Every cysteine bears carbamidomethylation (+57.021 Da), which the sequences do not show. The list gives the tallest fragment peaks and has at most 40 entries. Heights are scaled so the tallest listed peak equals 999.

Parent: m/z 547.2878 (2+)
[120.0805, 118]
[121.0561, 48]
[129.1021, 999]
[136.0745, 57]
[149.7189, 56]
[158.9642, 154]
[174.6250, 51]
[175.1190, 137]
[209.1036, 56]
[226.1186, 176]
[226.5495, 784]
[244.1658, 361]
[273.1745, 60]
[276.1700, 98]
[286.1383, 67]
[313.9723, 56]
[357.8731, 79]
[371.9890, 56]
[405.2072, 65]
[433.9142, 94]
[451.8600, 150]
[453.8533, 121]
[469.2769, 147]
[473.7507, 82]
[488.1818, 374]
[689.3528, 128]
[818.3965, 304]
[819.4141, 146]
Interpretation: FKEGYPQPK (99%)
Modified residues: none | Molecular formula: C52H76N12O14 | Calculated monoisotopic mass: 1092.5604 Da | Error: +0.6 ppm | Bond coverage: 5 of 8 | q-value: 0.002 | Source protein: NADH:flavin oxidoreductase/NADH oxidase N-terminal domain-containing protein (FOMPIDRAFT_43421, S8EJL0) | Observed mass: 1092.561 Da | Order not shown by the fragments: G4-Y5, P6-Q7, P8-K9
Peaks accounted for: immonium F (120.08) | y1-H2O (129.10) | immonium Y (136.07) | y2 (244.17) | b2 (276.17) | b3 (405.21) | y4 (469.28) | y8^2+ (473.75) | y6 (689.35) | y7 (818.40)

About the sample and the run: Source organism: Fomitopsis pinicola. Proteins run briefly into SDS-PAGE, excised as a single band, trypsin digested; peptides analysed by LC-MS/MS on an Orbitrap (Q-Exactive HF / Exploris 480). The proteins were cleaved with trypsin. What were the spectra measured on? Orbitrap Exploris 480.